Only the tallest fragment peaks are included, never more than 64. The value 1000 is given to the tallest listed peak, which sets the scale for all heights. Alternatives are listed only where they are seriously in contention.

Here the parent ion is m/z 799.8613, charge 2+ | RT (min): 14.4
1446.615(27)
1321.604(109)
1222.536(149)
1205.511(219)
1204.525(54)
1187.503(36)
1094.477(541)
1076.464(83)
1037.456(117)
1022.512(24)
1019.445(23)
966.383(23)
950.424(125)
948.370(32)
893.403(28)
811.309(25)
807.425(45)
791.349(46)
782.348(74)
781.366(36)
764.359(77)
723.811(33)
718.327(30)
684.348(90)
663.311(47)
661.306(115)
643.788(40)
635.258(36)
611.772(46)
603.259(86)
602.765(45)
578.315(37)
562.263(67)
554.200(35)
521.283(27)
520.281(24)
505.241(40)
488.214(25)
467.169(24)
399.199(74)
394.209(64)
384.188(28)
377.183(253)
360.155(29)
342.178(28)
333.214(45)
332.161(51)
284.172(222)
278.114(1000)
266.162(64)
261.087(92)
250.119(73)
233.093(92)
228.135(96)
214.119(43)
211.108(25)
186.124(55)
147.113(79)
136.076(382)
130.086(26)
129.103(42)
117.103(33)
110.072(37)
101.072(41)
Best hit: YNVQGSGETTYDHK
Chance of being right: 99%
Mods: none
Chemical formula: C68H99N19O26
Precursor mass error: +4.5 ppm
Explained intensity: 82%
Protein match: Apolipoprotein B-100 (APOB, P04114)
Residues: 1402-1415
Neutral mass: 1597.708 Da
Fragment ions: imm. Q = 101.07; imm. H = 110.07; y1-H2O = 129.10; y1-NH3 = 130.09; imm. Y = 136.08; y1 = 147.11; int NV-CO = 186.12; int NV = 214.12; int VQ = 228.14; a2 = 250.12; b2-NH3 = 261.09; y2-H2O = 266.16; b2 = 278.11; y2 = 284.17; int NVQ = 342.18; b3-NH3 = 360.16; b3 = 377.18; y3 = 399.20; b4-NH3 = 488.21; b4 = 505.24; b5 = 562.26; y11-H2O²⁺ = 602.77; y11-NH3²⁺ = 603.26; y11²⁺ = 611.77; y12²⁺ = 661.31; y5 = 663.31; y13²⁺ = 718.33; y6 = 764.36; prec-NH3²⁺ = 791.35; y7 = 893.40; y8 = 950.42; b10-H2O = 1019.45; b10 = 1037.46; y10-H2O = 1076.46; y10 = 1094.48; y11-H2O = 1204.53; y11-NH3 = 1205.51; y11 = 1222.54; y12 = 1321.60

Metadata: The sample was obtained from Homo sapiens. Conditions of this sample: material: blood plasma. Fragmentation = HCD.